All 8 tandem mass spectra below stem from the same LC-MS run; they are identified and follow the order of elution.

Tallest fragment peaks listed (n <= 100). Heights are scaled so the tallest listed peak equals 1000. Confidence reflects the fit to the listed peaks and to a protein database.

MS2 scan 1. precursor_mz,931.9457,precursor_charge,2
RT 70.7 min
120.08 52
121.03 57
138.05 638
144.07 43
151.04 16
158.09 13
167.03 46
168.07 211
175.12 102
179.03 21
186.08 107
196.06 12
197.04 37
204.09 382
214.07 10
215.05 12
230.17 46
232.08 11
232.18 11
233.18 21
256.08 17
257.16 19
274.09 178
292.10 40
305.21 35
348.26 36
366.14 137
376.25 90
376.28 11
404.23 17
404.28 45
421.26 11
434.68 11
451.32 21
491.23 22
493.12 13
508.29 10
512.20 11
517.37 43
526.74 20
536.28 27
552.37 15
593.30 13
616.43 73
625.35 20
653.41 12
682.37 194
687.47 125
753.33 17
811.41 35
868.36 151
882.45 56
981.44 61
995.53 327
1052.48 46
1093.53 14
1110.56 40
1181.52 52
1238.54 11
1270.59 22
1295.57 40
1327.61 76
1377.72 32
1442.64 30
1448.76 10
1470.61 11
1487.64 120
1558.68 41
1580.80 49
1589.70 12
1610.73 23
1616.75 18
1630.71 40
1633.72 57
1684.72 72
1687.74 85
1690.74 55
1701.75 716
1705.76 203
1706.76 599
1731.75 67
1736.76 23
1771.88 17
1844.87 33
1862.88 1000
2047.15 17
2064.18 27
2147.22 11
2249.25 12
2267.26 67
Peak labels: 120.08 (imm F); 158.09 (y1-17); 175.12 (y1); 257.16 (y2-17); 305.21 (whole tag); 348.26 (a1); 376.25 (b1); 404.23 (y3-17); 421.26 (y3); 493.12 (int. C(cam)GC(cam)D); 508.29 (a2); 536.28 (b2); 593.30 (b3); 625.35 (y5); 682.37 (y6); 753.33 (b4); 811.41 (y7); 868.36 (b5); 882.45 (y8); 981.44 (b6); 995.53 (y9); 1052.48 (b7); 1093.53 (y10-17); 1110.56 (y10); 1181.52 (b8); 1238.54 (b9); 1270.59 (y11); 1295.57 (b10); 1327.61 (y12); 1442.64 (b11); 1470.61 (y13-17); 1487.64 (y13); 1589.70 (b12); 1862.88 (prec)
Peptide matches:
1. (tmtpro)-AC(cam)GC(cam)DLAEGGFFVR | 0.99

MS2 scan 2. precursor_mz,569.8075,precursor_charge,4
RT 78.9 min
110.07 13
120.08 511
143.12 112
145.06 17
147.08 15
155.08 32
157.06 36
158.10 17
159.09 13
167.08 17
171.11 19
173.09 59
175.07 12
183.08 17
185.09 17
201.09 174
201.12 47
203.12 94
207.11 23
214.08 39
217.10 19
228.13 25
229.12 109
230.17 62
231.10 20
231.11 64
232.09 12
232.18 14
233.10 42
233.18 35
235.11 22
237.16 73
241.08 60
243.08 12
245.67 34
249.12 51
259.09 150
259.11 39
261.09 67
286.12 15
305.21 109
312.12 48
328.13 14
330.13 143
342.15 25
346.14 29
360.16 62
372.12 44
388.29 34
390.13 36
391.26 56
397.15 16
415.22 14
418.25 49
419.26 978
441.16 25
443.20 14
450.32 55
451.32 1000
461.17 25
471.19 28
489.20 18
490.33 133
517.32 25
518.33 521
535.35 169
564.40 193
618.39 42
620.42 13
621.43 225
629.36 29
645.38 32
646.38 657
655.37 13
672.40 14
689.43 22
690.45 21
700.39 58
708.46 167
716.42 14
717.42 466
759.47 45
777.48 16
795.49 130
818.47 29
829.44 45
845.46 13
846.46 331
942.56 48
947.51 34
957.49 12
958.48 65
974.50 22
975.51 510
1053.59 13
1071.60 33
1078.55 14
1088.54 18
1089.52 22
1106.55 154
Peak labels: 120.08 (imm F); 143.12 (int. GL-28); 145.06 (int. SG); 147.08 (int. SS-28); 157.06 (int. SS-18); 171.11 (int. GL); 173.09 (int. AE-28); 175.07 (int. SS); 183.08 (int. AE-18); 201.09 (int. AE); 201.12 (int. VE-28); 203.12 (int. MV-28); 207.11 (int. FS-28); 214.08 (int. SSG-18); 217.10 (int. FS-18); 228.13 (int. VQ); 229.12 (int. VE); 231.10 (int. EE-28); 231.11 (int. MV); 232.09 (int. SSG); 233.10 (int. EM-28); 235.11 (int. FS); 241.08 (int. EE-18); 243.08 (int. EM-18); 259.09 (int. EE); 261.09 (int. EM); 305.21 (whole tag); 312.12 (int. AEE-18); 330.13 (int. AEE); 342.15 (int. EMV-18); 360.16 (int. EMV); 372.12 (int. EEM-18); 390.13 (int. EEM); 391.26 (a1); 419.26 (b1); 451.32 (y1); 461.17 (int. AEEM); 489.20 (int. EEMV); 490.33 (a2); 518.33 (b2); 564.40 (y2); 618.39 (a3); 621.43 (y3); 629.36 (b3-17); 646.38 (b3); 689.43 (a4); 690.45 (y4-18); 700.39 (b4-17); 708.46 (y4); 717.42 (b4); 777.48 (y5-18); 795.49 (y5); 818.47 (a5); 829.44 (b5-17); 846.46 (b5); 942.56 (y6); 947.51 (a6); 957.49 (b6-18); 958.48 (b6-17); 975.51 (b6); 1053.59 (y7-18); 1071.60 (y7); 1078.55 (a7); 1088.54 (b7-18); 1089.52 (b7-17); 1106.55 (b7)
Peptide matches:
1. (tmtpro)-NVQAEEMVEFSSGLK(tmtpro) | 0.99

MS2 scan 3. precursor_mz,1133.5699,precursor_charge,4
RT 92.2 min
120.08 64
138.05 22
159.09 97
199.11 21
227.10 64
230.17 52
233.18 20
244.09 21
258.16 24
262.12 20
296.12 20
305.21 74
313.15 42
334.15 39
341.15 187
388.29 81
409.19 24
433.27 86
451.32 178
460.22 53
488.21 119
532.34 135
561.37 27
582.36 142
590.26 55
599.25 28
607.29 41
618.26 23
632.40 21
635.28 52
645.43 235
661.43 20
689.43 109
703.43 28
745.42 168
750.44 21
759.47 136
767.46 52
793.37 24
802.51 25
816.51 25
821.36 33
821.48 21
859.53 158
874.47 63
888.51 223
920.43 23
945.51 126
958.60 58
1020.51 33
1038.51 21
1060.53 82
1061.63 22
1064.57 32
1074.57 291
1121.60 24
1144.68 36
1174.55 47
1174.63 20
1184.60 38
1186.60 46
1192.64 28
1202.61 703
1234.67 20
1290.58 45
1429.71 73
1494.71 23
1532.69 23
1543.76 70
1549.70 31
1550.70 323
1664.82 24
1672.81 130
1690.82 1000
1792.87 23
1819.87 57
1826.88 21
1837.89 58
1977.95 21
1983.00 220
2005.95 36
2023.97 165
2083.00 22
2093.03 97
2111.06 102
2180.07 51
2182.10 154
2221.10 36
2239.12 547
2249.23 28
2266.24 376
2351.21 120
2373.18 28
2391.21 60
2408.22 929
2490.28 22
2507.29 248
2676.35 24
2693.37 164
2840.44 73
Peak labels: 120.08 (imm F); 159.09 (imm W); 199.11 (int. EP-28); 227.10 (int. EP); 244.09 (int. NE); 262.12 (int. NF); 305.21 (whole tag); 334.15 (int. FW); 341.15 (int. PEN); 409.19 (int. NFF); 433.27 (b1); 451.32 (y1); 488.21 (int. PENF); 532.34 (b2); 561.37 (int. QK(tmtpro)); 582.36 (y2); 632.40 (int. AQK(tmtpro)); 635.28 (int. PENFF); 645.43 (b3); 689.43 (int. GAQK(tmtpro)); 745.42 (y3); 759.47 (b4); 821.36 (int. PENFFW); 821.48 (int. QK(tmtpro)PY); 874.47 (y4); 888.51 (b5); 945.51 (y5); 1060.53 (y6); 1074.57 (b7); 1186.60 (b8-17); 1290.58 (y8); 1429.71 (b10); 1532.69 (y10-18); 1543.76 (b11); 1550.70 (y10); 1664.82 (y23^2); 1672.81 (b12-18); 1690.82 (b12); 1819.87 (b13-18); 1837.89 (b13); 1983.00 (y11); 2005.95 (b14-18); 2023.97 (b14); 2093.03 (y12-18); 2111.06 (y12); 2180.07 (b16); 2182.10 (y13); 2221.10 (y14-18); 2239.12 (y14); 2391.21 (y16-18); 2490.28 (y17-18); 2676.35 (y18-18)
Peptide matches:
1. (tmtpro)-QVINEGEEPENFFWVGIGAQK(tmtpro)PYDDDAEYMK(tmtpro) | 0.99

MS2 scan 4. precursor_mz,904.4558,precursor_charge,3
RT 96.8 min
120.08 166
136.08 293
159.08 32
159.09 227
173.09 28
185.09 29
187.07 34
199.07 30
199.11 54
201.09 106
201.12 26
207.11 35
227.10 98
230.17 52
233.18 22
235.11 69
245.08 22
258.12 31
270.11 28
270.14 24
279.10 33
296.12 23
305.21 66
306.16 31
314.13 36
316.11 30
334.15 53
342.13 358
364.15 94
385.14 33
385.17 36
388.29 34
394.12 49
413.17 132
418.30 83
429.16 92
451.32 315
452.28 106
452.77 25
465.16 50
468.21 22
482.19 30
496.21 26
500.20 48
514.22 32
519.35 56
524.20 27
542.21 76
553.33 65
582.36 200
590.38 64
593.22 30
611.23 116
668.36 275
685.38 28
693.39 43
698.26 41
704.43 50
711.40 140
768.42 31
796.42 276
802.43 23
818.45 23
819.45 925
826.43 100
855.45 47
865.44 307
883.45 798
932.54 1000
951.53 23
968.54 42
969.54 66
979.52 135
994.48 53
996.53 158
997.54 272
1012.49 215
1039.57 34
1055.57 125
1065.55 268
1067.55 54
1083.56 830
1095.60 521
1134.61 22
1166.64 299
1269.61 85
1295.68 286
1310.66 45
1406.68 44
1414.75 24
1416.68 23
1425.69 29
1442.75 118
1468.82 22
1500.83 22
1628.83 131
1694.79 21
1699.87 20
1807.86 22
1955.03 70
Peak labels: 120.08 (imm F); 136.08 (imm Y); 159.08 (int. EG-28); 159.09 (imm W); 173.09 (int. TA); 187.07 (int. EG); 201.09 (int. AE); 207.11 (int. YA-28); 235.11 (int. YA); 245.08 (int. DE); 258.12 (int. WA); 305.21 (whole tag); 306.16 (int. FW-28); 334.15 (int. FW); 364.15 (int. YAE); 418.30 (b1); 451.32 (y1); 519.35 (b2); 582.36 (y2); 590.38 (b3); 693.39 (y3-18); 704.43 (b4); 711.40 (y3); 802.43 (b5-17); 819.45 (b5); 826.43 (y4); 865.44 (y5-18); 883.45 (y5); 932.54 (b6); 994.48 (y6-18); 1012.49 (y6); 1095.60 (b7); 1166.64 (b8); 1269.61 (y8); 1295.68 (b9); 1414.75 (a10); 1416.68 (y9); 1442.75 (b10); 1628.83 (b11); 1699.87 (b12)
Peptide matches:
1. (tmtpro)-LTANDIYAEFWAEGDEMK(tmtpro) | 0.99

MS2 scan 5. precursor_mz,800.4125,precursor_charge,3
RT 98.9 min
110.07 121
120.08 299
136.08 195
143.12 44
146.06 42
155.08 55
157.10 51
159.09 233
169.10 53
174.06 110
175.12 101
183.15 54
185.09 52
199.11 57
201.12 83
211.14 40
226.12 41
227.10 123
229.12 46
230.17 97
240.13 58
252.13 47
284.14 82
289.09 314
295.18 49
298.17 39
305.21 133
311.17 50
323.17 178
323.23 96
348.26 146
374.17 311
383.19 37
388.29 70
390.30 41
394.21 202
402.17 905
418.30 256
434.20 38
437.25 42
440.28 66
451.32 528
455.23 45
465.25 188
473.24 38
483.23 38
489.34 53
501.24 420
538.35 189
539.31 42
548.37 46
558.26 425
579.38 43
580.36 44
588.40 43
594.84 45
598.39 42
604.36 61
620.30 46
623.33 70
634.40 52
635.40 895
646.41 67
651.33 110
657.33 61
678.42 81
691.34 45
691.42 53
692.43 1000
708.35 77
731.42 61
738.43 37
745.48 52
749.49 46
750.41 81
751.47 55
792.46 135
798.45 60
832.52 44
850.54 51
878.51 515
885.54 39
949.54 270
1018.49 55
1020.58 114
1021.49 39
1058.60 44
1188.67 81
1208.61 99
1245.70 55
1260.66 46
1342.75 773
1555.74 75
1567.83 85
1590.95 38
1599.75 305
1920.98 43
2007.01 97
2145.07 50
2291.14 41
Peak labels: 146.06 (a1); 155.08 (int. PG); 157.10 (int. VG); 159.09 (imm W); 169.10 (int. PA); 174.06 (b1); 185.09 (int. SP); 199.11 (int. PE-28); 201.12 (int. DL-28); 226.12 (int. GPA); 227.10 (int. PE); 229.12 (int. DL); 240.13 (int. PAA); 252.13 (int. PGP); 289.09 (b2); 305.21 (whole tag); 311.17 (int. PAAA); 323.17 (int. PGPA); 374.17 (a3); 394.21 (int. PGPAA); 402.17 (b3); 451.32 (y1); 465.25 (int. PGPAAA); 473.24 (a4); 483.23 (b4-18); 501.24 (b4); 538.35 (y2); 558.26 (b5); 594.84 (y9^2); 635.40 (y3); 657.33 (b6); 692.43 (y4); 878.51 (y5); 949.54 (y6); 1020.58 (y7); 1188.67 (y9); 1245.70 (y10); 1342.75 (y11)
Peptide matches:
1. (ac)-MDLVGVSSPEPGPAAAWGPSK(tmtpro) | 0.99

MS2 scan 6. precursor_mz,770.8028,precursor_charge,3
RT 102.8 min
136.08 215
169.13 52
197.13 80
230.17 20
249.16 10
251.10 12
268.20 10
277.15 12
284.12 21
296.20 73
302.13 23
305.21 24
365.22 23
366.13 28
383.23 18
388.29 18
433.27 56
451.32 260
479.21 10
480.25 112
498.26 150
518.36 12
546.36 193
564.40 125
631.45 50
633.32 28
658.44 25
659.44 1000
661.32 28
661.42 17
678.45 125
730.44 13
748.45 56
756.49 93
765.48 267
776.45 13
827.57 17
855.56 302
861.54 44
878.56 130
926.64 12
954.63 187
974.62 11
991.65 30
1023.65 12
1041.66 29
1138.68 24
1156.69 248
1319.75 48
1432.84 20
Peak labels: 136.08 (imm Y); 169.13 (int. PV-28); 197.13 (int. PV); 249.16 (int. YL-28); 277.15 (int. YL); 284.12 (int. VSD-18); 296.20 (int. PVV); 302.13 (int. VSD); 305.21 (whole tag); 366.13 (int. SDY); 383.23 (int. PVVS); 433.27 (b1); 451.32 (y1); 479.21 (int. SDYL); 498.26 (int. PVVSD); 518.36 (a2); 546.36 (b2); 564.40 (y2); 631.45 (a3); 659.44 (b3); 661.32 (int. PVVSDY); 661.42 (y3-17); 678.45 (y3); 748.45 (y4-17); 756.49 (b4); 765.48 (y4); 827.57 (a5); 855.56 (b5); 861.54 (y5-17); 878.56 (y5); 926.64 (a6); 954.63 (b6); 974.62 (y6-17); 991.65 (y6); 1023.65 (b7-18); 1041.66 (b7); 1138.68 (b8-18); 1156.69 (b8); 1319.75 (b9); 1432.84 (b10)
Peptide matches:
1. (tmtpro)-QLIPVVSDYLLSNLK(tmtpro) | 0.99

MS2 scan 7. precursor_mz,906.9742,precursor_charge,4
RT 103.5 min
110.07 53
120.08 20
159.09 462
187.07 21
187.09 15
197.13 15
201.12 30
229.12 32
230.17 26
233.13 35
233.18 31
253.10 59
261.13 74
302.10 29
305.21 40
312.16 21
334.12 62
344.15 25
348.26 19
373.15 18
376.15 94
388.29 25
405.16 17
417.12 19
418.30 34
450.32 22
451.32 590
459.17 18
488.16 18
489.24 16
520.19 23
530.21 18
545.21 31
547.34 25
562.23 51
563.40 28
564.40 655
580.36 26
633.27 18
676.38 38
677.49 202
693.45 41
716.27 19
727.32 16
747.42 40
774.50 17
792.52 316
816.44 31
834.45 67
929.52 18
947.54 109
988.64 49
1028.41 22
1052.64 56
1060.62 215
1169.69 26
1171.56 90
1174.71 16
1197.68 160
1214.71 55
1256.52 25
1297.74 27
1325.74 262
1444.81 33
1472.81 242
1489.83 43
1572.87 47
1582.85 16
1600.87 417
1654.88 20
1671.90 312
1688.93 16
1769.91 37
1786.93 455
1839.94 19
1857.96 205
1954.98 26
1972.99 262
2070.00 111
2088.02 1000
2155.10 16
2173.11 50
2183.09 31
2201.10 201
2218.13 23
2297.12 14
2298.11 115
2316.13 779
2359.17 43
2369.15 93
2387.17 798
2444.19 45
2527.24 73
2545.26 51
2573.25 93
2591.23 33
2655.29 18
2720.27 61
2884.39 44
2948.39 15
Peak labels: 110.07 (imm H); 120.08 (imm F); 159.09 (imm W); 187.07 (int. AD); 201.12 (int. SL); 229.12 (int. DI); 233.13 (int. M(ox)L-28); 261.13 (int. M(ox)L); 302.10 (int. DAD); 305.21 (whole tag); 334.12 (int. WM(ox)); 344.15 (int. DDI); 373.15 (int. DAW); 376.15 (int. M(ox)LD); 405.16 (int. AWM(ox)); 417.12 (int. DADD); 418.30 (b1); 451.32 (y1); 459.17 (int. DDID); 489.24 (int. M(ox)LDI); 520.19 (int. DAWM(ox)); 547.34 (b2); 562.23 (int. WM(ox)LD); 564.40 (y2); 676.38 (b3); 677.49 (y3); 747.42 (b4); 774.50 (y4-18); 792.52 (y4); 816.44 (b5-18); 834.45 (b5); 929.52 (b6-18); 947.54 (b6); 988.64 (y6-64); 1052.64 (y6); 1060.62 (b7); 1169.69 (a8); 1174.71 (y7-64); 1197.68 (b8); 1297.74 (a9); 1325.74 (b9); 1444.81 (a10); 1472.81 (b10); 1572.87 (a11); 1582.85 (b11-18); 1600.87 (b11); 1654.88 (b12-17); 1671.90 (b12); 1769.91 (b13-17); 1786.93 (b13); 1839.94 (b14-18); 1857.96 (b14); 1954.98 (b15-18); 1972.99 (b15); 2070.00 (b16-18); 2088.02 (b16); 2173.11 (a17); 2183.09 (b17-18); 2201.10 (b17); 2298.11 (b18-18); 2316.13 (b18); 2359.17 (a19); 2369.15 (b19-18); 2387.17 (b19); 2545.26 (a20); 2573.25 (b20); 2720.27 (b21); 2884.39 (b23-64); 2948.39 (b23)
Peptide matches:
1. (tmtpro)-LEEASLLHQFQADADDIDAWM(ox)LDILK(tmtpro) | 0.99

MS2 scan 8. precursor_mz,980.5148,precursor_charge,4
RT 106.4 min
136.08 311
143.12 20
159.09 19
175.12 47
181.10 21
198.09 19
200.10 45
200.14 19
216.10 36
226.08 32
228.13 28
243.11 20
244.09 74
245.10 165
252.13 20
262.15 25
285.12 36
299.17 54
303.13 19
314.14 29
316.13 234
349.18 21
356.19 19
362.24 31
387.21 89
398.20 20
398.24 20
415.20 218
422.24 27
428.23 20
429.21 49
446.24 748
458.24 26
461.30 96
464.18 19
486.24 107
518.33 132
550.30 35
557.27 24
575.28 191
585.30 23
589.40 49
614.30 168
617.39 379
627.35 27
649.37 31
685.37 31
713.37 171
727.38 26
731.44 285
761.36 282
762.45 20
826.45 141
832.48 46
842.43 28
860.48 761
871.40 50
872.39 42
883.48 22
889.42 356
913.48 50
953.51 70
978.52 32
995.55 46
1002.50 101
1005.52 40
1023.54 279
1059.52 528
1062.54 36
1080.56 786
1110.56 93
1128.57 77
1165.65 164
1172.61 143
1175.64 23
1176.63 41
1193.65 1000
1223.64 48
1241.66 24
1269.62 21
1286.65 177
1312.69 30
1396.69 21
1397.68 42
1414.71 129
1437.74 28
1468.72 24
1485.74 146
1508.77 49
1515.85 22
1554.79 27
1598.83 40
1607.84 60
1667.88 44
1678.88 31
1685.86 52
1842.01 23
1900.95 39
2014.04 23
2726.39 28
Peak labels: 136.08 (imm Y); 159.09 (imm W); 175.12 (y1); 198.09 (int. SQ-18); 200.10 (int. AQ); 200.14 (int. QV-28); 216.10 (int. SQ); 226.08 (int. NE-18); 228.13 (int. QV); 243.11 (int. QN); 244.09 (int. NE); 245.10 (int. PM(ox)); 262.15 (y2); 285.12 (int. SQS-18); 299.17 (int. VAQ); 303.13 (int. SQS); 314.14 (int. AQN); 316.13 (int. PM(ox)A); 349.18 (y3); 362.24 (b1); 398.24 (int. VAQV); 415.20 (int. GLPM(ox)); 428.23 (y4-18); 429.21 (y4-17); 446.24 (y4); 461.30 (b2); 464.18 (int. NEYG); 486.24 (int. PM(ox)AVA); 518.33 (b3); 557.27 (y5-18); 575.28 (y5); 589.40 (a4); 614.30 (int. PM(ox)AVAQ); 617.39 (b4); 731.44 (b5); 761.36 (y6); 832.48 (a6); 860.48 (b6); 871.40 (y7-18); 872.39 (y7-17); 889.42 (y7); 995.55 (a7); 1002.50 (y8); 1023.54 (b7); 1059.52 (y9); 1080.56 (b8); 1165.65 (a9); 1172.61 (y10); 1175.64 (b9-18); 1176.63 (b9-17); 1193.65 (b9); 1241.66 (y23^2); 1269.62 (y11-17); 1286.65 (y11); 1396.69 (y12-18); 1397.68 (y12-17); 1414.71 (y12); 1437.74 (b11); 1468.72 (y13-17); 1485.74 (y13); 1508.77 (b12); 1598.83 (y14); 1607.84 (b13); 1678.88 (b14); 1685.86 (y15); 1842.01 (b16-64); 1900.95 (y17); 2014.04 (y18); 2726.39 (y25)
Peptide matches:
1. (tmtpro)-GVGVNEYGLPM(ox)AVAQVLSQSLAQNLGIQWEPSSR | 0.99

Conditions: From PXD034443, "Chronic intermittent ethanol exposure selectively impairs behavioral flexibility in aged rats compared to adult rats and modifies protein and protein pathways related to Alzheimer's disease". The sample was sourced from Rattus norvegicus. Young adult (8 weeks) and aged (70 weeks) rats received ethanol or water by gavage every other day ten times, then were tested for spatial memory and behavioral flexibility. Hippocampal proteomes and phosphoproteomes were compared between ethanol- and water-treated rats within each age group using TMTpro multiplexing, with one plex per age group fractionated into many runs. The sample: material: hippocampus; time: young adult (8 weeks old at start); tmt mix: ethanol gavage and water gavage rats; fraction: 22. Protease: trypsin. MS instrument: Q Exactive HF.